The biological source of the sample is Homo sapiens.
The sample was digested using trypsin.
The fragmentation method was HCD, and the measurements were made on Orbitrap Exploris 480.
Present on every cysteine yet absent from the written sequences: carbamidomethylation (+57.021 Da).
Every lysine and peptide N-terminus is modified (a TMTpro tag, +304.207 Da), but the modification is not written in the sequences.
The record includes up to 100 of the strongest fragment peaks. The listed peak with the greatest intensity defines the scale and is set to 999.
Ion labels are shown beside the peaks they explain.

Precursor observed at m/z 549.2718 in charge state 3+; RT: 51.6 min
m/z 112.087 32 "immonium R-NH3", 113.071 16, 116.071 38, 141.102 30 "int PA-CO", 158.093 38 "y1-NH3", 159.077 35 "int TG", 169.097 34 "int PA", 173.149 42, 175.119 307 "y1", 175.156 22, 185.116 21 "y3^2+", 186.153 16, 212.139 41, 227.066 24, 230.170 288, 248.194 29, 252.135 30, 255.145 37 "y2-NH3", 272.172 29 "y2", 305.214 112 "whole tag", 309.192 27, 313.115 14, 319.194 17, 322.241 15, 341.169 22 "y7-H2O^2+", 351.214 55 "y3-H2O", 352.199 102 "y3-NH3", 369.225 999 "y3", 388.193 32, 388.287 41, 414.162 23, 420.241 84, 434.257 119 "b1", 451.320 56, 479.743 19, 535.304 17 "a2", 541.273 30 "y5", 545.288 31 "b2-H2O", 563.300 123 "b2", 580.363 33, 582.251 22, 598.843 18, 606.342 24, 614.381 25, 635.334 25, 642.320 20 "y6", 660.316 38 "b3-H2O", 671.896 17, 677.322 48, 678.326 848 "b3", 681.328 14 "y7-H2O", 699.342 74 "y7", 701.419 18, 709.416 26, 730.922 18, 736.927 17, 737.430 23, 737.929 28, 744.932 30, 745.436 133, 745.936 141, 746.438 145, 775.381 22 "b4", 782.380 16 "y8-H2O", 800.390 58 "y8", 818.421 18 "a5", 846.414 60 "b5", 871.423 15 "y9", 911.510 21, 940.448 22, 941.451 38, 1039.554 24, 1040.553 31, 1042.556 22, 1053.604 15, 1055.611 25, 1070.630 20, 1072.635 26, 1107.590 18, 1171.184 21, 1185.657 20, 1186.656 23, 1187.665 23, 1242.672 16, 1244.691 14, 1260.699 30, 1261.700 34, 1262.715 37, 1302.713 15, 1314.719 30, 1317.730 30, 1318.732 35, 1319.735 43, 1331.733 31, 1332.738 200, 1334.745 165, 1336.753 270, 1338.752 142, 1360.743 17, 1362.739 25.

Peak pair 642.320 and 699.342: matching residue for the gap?
The observed gap, 57.022, agrees with the residue mass of glycine (G), 57.021.

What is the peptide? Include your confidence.
1) EEDPATGTGDPPR - secure, 99%

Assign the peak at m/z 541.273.
Ion y5 is the peak at m/z 541.273: the last 5 residues (GDPPR), charge 1+.

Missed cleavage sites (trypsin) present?
No missed cleavages.